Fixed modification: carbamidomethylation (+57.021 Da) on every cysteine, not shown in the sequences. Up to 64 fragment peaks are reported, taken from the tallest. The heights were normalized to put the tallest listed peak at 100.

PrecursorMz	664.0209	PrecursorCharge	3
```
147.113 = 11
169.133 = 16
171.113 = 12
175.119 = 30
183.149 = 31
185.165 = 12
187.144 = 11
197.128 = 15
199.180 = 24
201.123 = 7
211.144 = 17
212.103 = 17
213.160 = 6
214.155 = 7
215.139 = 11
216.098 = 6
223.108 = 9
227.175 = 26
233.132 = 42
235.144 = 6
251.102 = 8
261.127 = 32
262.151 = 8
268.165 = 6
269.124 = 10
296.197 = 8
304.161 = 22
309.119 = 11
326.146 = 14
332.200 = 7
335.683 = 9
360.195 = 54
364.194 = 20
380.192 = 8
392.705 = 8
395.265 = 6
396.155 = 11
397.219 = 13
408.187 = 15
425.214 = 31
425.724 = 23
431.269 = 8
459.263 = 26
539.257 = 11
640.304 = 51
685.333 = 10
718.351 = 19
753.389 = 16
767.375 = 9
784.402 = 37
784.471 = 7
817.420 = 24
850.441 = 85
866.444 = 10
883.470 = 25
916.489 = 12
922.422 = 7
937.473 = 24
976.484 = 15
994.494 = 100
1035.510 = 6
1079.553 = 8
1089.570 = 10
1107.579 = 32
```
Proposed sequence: M(ox)IVVPNGGVIGSPITNYSR (0.99)
Mods: oxidation on M1 | Bond coverage: 14 of 18 | Organism: Aliivibrio salmonicida | Neutral mass: 1989.041 Da
Ions assigned: 171.113 -> internal-IG | 175.119 -> y1 | 183.149 -> internal-PI-CO | 185.165 -> internal-IV-CO | 187.144 -> internal-IT-CO | 197.128 -> b2-CH4SO | 211.144 -> internal-PI | 212.103 -> internal-PN | 213.160 -> internal-IV | 215.139 -> internal-IT | 216.098 -> internal-TN | 223.108 -> internal-YS-CO | 233.132 -> a2 | 251.102 -> internal-YS | 261.127 -> b2 | 262.151 -> y2 | 269.124 -> internal-PNG | 296.197 -> b3-CH4SO | 326.146 -> internal-PNGG | 332.200 -> a3 | 360.195 -> b3 | 395.265 -> b4-CH4SO | 408.187 -> y3-NH3 | 425.214 -> y3 | 425.724 -> y7++ | 431.269 -> a4 | 459.263 -> b4 | 539.257 -> y4 | 640.304 -> y5 | 753.389 -> y6 | 767.375 -> b8-NH3 | 784.402 -> b8 | 850.441 -> y7 | 866.444 -> b9-NH3 | 883.470 -> b9 | 937.473 -> y8 | 976.484 -> y9-H2O | 994.494 -> y9 | 1089.570 -> y10-H2O | 1107.579 -> y10

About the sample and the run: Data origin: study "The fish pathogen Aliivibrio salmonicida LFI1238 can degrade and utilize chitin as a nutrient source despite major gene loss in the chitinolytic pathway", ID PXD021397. The sample analysed here came from Aliivibrio salmonicida LFI1238. Sample details: strain: LFI1238; medium: minimal medium with 1% beta-chitin as sole carbon source; time: mid-exponential phase. Digestion of the proteins employed trypsin. Run on Q Exactive, fragmented with HCD.